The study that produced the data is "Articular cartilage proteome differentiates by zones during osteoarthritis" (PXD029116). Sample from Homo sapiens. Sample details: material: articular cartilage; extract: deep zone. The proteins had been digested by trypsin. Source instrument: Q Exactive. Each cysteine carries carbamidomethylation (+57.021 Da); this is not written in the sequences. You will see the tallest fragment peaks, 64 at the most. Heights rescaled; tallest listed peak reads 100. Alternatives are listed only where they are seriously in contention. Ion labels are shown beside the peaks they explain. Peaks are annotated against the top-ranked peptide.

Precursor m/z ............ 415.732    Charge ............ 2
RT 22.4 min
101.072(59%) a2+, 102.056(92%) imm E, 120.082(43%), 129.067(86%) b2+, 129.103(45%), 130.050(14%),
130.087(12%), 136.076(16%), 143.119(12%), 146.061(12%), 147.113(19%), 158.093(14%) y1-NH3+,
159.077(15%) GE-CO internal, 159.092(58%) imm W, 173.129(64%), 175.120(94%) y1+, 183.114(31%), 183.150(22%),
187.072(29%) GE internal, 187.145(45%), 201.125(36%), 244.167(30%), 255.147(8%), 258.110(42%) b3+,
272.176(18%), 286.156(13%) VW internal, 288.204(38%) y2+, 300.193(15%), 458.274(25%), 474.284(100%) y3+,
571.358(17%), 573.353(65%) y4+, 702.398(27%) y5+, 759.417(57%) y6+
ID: AGEVWLR [99%]
PTMs: none | Calculated monoisotopic mass: 829.4446 Da | Explained intensity: 62% | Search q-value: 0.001 | From protein: Fibroblast growth factor-binding protein 2 (FGFBP2, Q9BYJ0) | Position in protein: 54-60 | Specificity: one end was not made by the enzyme | Residues whose order the peaks leave open: none